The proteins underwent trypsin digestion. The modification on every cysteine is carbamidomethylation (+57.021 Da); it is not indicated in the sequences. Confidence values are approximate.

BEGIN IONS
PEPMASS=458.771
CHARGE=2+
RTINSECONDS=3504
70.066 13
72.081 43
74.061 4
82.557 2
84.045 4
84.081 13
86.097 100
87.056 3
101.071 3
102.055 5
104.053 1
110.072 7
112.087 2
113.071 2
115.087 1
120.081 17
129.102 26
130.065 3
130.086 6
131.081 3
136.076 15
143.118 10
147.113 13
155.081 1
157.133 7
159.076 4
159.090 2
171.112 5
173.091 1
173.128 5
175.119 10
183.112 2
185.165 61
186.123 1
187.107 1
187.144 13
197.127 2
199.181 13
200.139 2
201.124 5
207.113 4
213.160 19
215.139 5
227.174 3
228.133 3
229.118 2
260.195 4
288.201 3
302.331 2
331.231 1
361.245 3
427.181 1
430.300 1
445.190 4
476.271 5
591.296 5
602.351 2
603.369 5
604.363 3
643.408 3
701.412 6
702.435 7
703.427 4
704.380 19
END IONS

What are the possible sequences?
VIIDDTLK, probability 99%

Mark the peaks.
72.081 immonium V, 74.061 immonium T, 84.081 immonium K-17, 86.097 immonium L/I, 129.102 y1-18, 130.086 y1-17, 147.113 y1, 185.165 a2, 187.144 internal TL-28, 197.127 internal TL-18, 199.181 internal II-28, 201.124 internal ID-28, 213.160 b2, 215.139 internal TL, 227.174 internal II, 229.118 internal ID, 260.195 y2, 361.245 y3, 445.190 internal IDDT, 476.271 y4, 591.296 y5, 704.380 y6

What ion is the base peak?
It is immonium L/I at m/z 86.097: the immonium ion of leucine or isoleucine.

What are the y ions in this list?
y1, y2, y3, y4, y5 and y6.

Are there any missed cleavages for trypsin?
Zero.

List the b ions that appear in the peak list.
b2.